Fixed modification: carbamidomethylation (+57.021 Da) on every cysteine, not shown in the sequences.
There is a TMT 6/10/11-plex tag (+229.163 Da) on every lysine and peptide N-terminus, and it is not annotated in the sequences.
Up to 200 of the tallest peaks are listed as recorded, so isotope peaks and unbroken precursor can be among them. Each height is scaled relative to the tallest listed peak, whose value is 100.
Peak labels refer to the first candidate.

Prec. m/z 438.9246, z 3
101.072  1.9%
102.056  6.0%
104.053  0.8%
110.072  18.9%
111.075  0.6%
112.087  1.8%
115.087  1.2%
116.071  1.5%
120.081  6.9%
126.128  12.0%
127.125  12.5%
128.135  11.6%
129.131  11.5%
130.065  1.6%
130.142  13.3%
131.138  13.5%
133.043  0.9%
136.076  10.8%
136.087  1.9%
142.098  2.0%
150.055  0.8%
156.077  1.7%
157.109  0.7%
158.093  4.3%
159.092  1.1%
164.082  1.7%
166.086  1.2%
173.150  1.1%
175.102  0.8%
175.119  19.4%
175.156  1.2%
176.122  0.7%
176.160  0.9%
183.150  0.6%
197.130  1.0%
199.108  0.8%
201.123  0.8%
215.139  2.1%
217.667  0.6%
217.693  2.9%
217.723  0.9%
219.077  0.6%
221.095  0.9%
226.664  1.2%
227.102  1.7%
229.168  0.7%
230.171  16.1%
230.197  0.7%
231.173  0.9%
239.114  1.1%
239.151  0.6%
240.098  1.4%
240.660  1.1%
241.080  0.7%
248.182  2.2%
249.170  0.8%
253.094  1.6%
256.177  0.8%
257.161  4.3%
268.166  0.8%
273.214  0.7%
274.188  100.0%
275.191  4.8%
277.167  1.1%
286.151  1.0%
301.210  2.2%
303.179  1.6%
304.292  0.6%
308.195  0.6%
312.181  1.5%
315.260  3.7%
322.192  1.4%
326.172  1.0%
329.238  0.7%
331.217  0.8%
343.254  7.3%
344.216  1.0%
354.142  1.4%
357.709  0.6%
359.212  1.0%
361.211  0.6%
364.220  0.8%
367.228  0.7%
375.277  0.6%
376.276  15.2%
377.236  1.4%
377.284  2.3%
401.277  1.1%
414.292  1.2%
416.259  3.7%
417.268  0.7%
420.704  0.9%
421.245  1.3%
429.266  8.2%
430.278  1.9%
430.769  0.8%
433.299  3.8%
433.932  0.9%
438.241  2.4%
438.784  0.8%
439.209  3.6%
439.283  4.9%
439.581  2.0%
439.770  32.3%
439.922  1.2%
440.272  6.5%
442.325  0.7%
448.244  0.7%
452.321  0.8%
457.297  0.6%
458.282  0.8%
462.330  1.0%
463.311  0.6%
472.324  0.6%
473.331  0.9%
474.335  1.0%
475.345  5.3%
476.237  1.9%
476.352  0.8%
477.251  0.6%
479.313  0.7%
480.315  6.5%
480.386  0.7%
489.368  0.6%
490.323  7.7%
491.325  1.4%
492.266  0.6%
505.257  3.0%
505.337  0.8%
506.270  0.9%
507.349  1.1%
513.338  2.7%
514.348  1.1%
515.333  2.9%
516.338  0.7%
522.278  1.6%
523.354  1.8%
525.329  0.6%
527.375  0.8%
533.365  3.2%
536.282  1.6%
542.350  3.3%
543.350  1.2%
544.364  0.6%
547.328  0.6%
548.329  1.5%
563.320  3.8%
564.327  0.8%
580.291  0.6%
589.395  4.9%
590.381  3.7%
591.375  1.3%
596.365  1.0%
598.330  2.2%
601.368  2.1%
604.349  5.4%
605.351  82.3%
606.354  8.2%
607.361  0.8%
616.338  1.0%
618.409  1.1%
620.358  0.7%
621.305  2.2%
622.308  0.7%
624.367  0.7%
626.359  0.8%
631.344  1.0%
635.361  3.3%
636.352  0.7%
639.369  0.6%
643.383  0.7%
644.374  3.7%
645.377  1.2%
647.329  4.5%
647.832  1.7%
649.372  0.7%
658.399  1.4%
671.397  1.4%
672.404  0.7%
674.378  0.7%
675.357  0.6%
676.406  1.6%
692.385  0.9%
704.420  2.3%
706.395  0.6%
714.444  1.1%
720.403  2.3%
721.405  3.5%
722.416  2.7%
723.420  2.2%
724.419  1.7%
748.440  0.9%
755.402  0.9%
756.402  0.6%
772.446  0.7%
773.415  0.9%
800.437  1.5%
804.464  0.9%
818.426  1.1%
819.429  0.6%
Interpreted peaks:
175.12 y1
303.18 y2
416.26 y3
515.33 y4
644.37 y5
773.42 y6
301.21 b1
429.27 b2
542.35 b3
671.40 b4
800.44 b5
157.11 y1-H2O
158.09 y1-NH3
286.15 y2-NH3
626.36 y5-H2O
755.40 y6-H2O
525.33 b3-NH3
273.21 a1
401.28 a2
514.35 a3
772.45 a5
101.07 Imm-Q
102.06 Imm-E
112.09 Imm-R-NH3
230.17 whole tag
126.13 tag reporter
127.13 tag reporter
128.14 tag reporter
129.13 tag reporter
130.14 tag reporter
131.14 tag reporter
176.12 y1 13C
231.17 whole tag 13C
516.34 y4 13C
543.35 b3 13C
645.38 y5 13C
672.40 b4 13C
756.40 y6-H2O 13C
Best candidate: AQIEEVLQR [90%]
Chemical formula: C54[13C]4H100N15[15N]O18
Monoisotopic mass: 1313.7506 Da
Precursor mass error: +1.0 ppm
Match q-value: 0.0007
Protein: Utrophin (Utrn, G3V7L1)
Taxon: Rattus norvegicus
Neutral mass: 1313.752 Da
Residues whose order the peaks leave open: none

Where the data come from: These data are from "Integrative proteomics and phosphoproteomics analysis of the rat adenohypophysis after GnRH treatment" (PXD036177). The sample originates from Rattus norvegicus. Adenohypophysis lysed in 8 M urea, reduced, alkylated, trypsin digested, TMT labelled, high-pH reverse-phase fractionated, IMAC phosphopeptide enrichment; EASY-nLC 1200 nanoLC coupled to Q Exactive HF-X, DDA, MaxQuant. Sample details: material: adenohypophysis; multiplexed conditions: negative control and GnRH (gonadorelin) treated. Digestion enzyme: trypsin. Fragmented by HCD.